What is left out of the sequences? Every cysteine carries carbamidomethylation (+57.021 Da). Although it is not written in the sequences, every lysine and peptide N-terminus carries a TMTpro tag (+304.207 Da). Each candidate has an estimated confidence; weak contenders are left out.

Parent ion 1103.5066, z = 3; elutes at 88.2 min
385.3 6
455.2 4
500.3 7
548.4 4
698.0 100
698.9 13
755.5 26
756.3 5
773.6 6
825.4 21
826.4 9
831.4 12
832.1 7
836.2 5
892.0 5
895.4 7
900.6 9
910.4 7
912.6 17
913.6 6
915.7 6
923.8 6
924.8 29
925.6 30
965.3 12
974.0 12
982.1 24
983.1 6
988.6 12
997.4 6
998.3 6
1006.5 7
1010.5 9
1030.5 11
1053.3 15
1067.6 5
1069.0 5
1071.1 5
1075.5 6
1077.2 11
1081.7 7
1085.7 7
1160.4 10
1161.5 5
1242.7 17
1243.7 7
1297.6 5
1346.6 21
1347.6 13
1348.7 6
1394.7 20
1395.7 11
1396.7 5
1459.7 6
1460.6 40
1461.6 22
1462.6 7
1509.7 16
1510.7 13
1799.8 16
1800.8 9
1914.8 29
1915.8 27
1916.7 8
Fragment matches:
- 385.3: y3 +PLR
- 500.3: y4 +D
- 825.4: y7 +PLD
- 912.6: y8 +S
- 1297.6: y11 +PCQ
- 1394.7: y12 +P
- 698.0: y12²⁺
- 1509.7: y13 +D
- 755.5: y13²⁺
- 924.8: y16²⁺ +PLE
- 982.1: y17²⁺ +N
- 1075.5: y18²⁺ +W
- 910.4: b5
- 997.4: b6 +S
- 1160.4: b7 +Y
- 1346.6: b8 +W
- 1460.6: b9 +N
- 1799.8: b12 +PLE
- 900.6: b12²⁺
- 1914.8: b13 +D
- 1006.5: b14²⁺ +P
- 1242.7: b18²⁺
- 895.4: y8-NH3
- 826.4: y7 M+1
- 913.6: y8 M+1
- 1161.5: b7 M+1
- 1395.7: y12 M+1
- 1461.6: b9 M+1
- 1510.7: y13 M+1
- 1800.8: b12 M+1
- 1915.8: b13 M+1
Proposed peptides:
#1 GMCEQSYWNPLEDPPCQSPLDDPLR (prob. 0.99)
Theoretical neutral mass: 3307.4909 Da; Intensity explained: 66%; Backbone bonds with an ion: 12 of 24; Protein match: Tetratricopeptide repeat protein 7B (TTC7B, Q86TV6); Residues: 272-296; Measured neutral mass: 3307.498 Da

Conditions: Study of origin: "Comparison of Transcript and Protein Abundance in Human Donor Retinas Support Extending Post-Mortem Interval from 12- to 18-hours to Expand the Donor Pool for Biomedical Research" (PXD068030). Species of origin: Homo sapiens. The study tested whether extending the post-mortem interval from 12 to 18 hours changes transcript and protein abundance in human donor retinas. Paired eyes from 7 donors were used: the right eye retina was preserved at 12 hours and the left eye at 18 hours. Proteins were measured by TMTpro 16-plex quantitative proteomics, with all samples in one multiplex split into high-pH fractions. Recorded for this sample: material: retina (macular punch inferior to fovea); mixed in multiplex: post-mortem interval 12 h and 18 h, 7 donors; fraction: high pH fraction 22% acetonitrile. Protease for the digest: trypsin. Recorded with CID fragmentation (instrument: Orbitrap Eclipse). Expect fragment mass errors of up to 0.5 m/z.